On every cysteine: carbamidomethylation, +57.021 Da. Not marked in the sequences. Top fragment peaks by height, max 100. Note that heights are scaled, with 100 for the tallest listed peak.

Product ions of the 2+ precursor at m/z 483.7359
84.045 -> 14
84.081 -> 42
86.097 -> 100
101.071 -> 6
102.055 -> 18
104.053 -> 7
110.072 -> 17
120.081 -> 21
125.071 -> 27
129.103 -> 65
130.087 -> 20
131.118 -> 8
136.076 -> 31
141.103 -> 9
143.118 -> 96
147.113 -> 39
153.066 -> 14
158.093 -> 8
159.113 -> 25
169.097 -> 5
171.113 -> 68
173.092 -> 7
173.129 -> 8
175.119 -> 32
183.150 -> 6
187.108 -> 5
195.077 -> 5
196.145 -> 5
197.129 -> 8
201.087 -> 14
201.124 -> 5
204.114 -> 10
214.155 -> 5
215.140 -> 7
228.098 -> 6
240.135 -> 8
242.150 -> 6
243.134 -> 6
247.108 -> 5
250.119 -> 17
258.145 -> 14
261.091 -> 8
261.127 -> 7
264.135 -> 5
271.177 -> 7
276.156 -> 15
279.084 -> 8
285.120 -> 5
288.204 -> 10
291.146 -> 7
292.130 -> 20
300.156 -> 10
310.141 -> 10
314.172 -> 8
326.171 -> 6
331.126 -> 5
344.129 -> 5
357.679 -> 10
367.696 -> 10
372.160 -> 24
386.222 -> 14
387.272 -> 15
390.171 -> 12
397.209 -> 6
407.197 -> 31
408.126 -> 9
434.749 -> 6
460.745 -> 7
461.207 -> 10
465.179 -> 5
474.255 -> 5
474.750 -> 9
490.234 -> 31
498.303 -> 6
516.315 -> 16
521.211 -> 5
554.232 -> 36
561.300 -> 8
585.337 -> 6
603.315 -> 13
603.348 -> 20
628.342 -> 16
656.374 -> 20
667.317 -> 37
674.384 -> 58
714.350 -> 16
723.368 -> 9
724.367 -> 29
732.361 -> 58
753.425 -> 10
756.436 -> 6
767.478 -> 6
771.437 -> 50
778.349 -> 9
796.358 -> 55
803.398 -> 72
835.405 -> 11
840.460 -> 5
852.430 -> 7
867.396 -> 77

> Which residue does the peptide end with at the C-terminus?
The residue is lysine (K).

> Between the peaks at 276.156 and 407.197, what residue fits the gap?
The spacing comes out at 131.041. That corresponds to methionine (M), residue mass 131.040.

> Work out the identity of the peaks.
ion	m/z
E-H2O immonium	84.045
K-NH3 immonium	84.081
L/I immonium	86.097
E immonium	102.055
M immonium	104.053
y1-H2O	129.103
y1-NH3	130.087
a2	143.118
y1	147.113
b2	171.113
y2-H2O	258.145
y2	276.156
b3	300.156
AEI internal	314.172
y3-NH3	390.171
y3	407.197
M[+15.9949]ME internal	408.126
AEIM[+15.9949] internal	461.207
y4-CH4SO	490.234
EIM[+15.9949]M internal	521.211
y4	554.232
y5-CH4SO	603.315
y5	667.317
y6-CH4SO	732.361
y6-H2O	778.349
y6	796.358
y7-CH4SO	803.398
y7	867.396

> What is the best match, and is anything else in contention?
VAEIM[+15.9949]MEK
Assignment confidence: 95%

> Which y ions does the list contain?
y1, y2, y3, y4, y5, y6 and y7.

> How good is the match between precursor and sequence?
With a calculated m/z of 483.7354, the error comes to +1.1 ppm.

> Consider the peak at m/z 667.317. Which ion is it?
Assignment for m/z 667.317: y5, i.e. the last 5 residues (IMMEK), charge 1+.